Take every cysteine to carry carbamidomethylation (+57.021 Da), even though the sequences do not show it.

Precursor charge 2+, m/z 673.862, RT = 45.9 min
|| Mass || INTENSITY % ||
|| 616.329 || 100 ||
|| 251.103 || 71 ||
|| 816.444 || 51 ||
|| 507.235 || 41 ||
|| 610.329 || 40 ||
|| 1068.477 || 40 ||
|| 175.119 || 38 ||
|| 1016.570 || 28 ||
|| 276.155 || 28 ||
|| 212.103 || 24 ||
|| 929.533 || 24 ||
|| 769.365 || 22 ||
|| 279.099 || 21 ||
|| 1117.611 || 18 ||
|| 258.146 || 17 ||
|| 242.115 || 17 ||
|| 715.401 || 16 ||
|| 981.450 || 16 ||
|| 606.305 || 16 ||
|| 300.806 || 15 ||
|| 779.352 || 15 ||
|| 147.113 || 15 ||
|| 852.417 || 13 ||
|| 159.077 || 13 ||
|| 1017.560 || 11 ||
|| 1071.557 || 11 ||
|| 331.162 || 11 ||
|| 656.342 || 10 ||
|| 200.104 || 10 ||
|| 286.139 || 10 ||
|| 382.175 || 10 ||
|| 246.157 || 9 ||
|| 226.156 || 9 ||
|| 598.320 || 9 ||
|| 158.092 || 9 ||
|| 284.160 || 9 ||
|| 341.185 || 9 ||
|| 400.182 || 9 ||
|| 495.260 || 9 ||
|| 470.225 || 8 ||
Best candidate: ASATSLTVPKDEK (0.99)
Formula: C57H99N15O22; Backbone bonds with an ion: 9 of 12; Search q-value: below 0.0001; Taxon: Rattus norvegicus; Observed mass: 1345.709 Da
Annotated peaks: 147.113 is y1; 159.077 is b2; 212.103 is b3-H2O; 226.156 is internal-PK; 258.146 is y2-H2O; 276.155 is y2; 331.162 is b4; 341.185 is internal-PKD; 400.182 is b5-H2O; 470.225 is internal-PKDE; 598.320 is y5-H2O; 616.329 is y5; 715.401 is y6; 816.444 is y7; 929.533 is y8; 1016.570 is y9; 1117.611 is y10

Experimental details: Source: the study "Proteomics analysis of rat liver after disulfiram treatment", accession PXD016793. Species sampled: Rattus norvegicus. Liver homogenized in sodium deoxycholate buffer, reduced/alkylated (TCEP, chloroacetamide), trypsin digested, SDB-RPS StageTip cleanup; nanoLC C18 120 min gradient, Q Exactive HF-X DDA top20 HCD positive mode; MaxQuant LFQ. Recorded for this sample: strain: Sprague-Dawley; material: liver; treatment: disulfiram; dose: 100 mg/kg body weight; medium: standard diet; time: 12 weeks. The peptides result from digestion with trypsin. The data were collected using HCD fragmentation.